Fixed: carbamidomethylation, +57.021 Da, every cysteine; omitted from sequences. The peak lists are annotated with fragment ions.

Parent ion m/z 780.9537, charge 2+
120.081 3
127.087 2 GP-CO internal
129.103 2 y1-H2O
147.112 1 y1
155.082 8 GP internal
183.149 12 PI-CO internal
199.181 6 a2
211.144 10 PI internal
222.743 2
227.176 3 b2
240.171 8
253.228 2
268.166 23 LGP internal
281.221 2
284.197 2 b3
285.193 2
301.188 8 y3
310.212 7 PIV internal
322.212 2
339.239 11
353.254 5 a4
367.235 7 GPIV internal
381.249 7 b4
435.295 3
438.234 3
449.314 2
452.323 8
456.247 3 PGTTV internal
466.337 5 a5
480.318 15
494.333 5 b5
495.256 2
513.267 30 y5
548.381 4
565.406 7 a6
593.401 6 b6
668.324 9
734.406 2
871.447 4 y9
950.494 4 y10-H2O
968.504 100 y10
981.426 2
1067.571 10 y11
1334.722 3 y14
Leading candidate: LLGPIVPGTTVPN[Deamidated]GPK, 0.98
PTMs: deamidation on N13; Calculated mass: 1559.8923 Da; Backbone bonds with an ion: 9 of 15; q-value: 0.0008; From protein: 2-methylcitrate dehydratase (BJF96_g2547, A0A444RX95); Residues: 126-141; Precursor neutral mass: 1559.893 Da; Stretches of unproven order: G8-V11, P12-N13, G14-P15

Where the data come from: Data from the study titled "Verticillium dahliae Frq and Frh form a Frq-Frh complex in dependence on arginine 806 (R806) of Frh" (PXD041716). Organism of origin: Verticillium dahliae JR2. The sample: strain: JR2; material: mycelium; medium: simulated xylem medium; time: 2 days; extract: GFP pull-down eluate. Cleaved with trypsin. MS instrument: Q Exactive HF. The peak lists were processed by MaxQuant, which moves fragments of known charge to their 1+ m/z.